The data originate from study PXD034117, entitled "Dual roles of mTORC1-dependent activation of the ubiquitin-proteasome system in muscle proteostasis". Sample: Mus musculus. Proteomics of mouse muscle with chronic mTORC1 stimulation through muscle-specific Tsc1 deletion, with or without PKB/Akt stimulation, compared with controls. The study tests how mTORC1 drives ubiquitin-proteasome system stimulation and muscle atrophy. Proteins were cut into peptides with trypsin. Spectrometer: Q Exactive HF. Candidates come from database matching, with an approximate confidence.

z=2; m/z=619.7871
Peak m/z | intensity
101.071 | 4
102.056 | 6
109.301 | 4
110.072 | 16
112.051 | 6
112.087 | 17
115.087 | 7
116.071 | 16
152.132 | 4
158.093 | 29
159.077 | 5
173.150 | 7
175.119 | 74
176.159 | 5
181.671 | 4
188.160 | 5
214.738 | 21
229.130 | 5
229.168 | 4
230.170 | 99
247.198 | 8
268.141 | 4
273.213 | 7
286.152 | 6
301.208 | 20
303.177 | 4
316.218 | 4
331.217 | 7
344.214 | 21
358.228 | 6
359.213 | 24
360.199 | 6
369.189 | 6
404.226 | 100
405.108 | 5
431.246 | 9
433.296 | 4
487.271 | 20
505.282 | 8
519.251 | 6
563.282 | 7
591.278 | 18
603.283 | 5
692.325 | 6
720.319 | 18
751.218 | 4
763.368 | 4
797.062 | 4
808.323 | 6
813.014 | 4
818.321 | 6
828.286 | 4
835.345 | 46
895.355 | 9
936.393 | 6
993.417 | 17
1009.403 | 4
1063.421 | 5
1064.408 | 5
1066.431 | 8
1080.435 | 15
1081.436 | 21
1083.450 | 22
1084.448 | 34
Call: [TMT6plex]-NSC[Carbamidomethyl]EDTGAR [99%]
Elemental formula: C44[13C]4H80N15[15N]O20S; Error: +2.9 ppm; Cleavages seen: 8 of 8; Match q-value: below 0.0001; From protein: Succinate dehydrogenase assembly factor 1, mitochondrial (Sdhaf1, Q3U276); Protein's organism: Mus musculus; Measured neutral mass: 1237.560 Da; Order not fixed by the main ion series: none
Peak identities: immonium E 102.056, immonium R-NH3 112.087, y1-NH3 158.093, int(TG) 159.077, y1 175.119, y2-NH3 229.130, tag ion 230.170, y3-NH3 286.152, y3 303.177, a1 316.218, b1 344.214, y4 404.226, int(C[Carbamidomethyl]ED) 405.108, b2 431.246, y5 519.251, a3 563.282, b3 591.278, a4 692.325, b4 720.319, y7 808.323, b5-NH3 818.321, b5 835.345, y8 895.355, b6 936.393, b7 993.417